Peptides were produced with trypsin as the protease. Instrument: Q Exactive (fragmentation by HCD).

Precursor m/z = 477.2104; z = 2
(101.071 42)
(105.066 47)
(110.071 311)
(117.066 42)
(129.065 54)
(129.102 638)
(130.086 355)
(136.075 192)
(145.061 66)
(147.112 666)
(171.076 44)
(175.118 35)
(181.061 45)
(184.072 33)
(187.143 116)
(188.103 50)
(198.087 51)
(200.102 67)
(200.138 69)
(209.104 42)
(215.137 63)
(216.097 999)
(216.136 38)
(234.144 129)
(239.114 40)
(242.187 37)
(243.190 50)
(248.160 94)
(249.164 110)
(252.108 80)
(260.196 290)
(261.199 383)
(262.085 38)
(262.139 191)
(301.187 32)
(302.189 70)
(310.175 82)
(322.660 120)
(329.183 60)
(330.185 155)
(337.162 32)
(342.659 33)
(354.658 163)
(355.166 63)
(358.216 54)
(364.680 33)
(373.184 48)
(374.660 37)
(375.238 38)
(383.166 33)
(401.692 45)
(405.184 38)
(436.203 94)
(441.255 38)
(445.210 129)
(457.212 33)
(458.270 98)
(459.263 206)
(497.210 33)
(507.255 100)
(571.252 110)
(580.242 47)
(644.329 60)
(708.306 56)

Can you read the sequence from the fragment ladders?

The 2+ precursor at m/z 477.2104 corresponds to a neutral mass of 952.406 Da.

Start at 19.018 (water plus a proton) and follow the y series from the C-terminus:
y1 147.112: +128.094 = K
y2 310.175: +163.063 = Y
y3 457.212: +147.037 = M(+15.99)
y4 571.252: +114.040 = N
y5 708.306: +137.054 = H
Remainder from the last y ion to MH+: 245.11 = a gap that this step does not resolve

b series, N-terminal end first, starting from the mass of a proton (1.007):
b2 145.061: +144.054 = a gap, perhaps G + S
b4 383.166: +238.105 = a gap, perhaps H + T
b5 497.210: +114.044 = N
From the last b ion to the whole peptide (MH+, less water): 438.19 = a gap that this step does not resolve

Between the cleavages of b 145.061 and y 708.306, by the precursor mass: 101.05 = T

Putting the steps together: [gap 144.054]THNM[Oxidation]YK. This is not a full sequence.

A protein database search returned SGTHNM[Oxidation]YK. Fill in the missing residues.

Gap 144.054 -> SG (144.053)
Whole peptide: calculated 952.407 Da, measured 952.406.

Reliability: firm
Explained peaks: immonium H = 110.071, a2 = 117.066, y1-H2O = 129.102, y1-NH3 = 130.086, immonium Y = 136.075, b2 = 145.061, y1 = 147.112, y2 = 310.175, y5-CH4SO 2+ = 322.660, y5 2+ = 354.658, y6-CH4SO 2+ = 373.184, b4 = 383.166, y6 2+ = 405.184, precursor-CH4SO 2+ = 445.210, y3 = 457.212, b5 = 497.210, y4-CH4SO = 507.255, y4 = 571.252, b6-CH4SO = 580.242, y5 = 708.306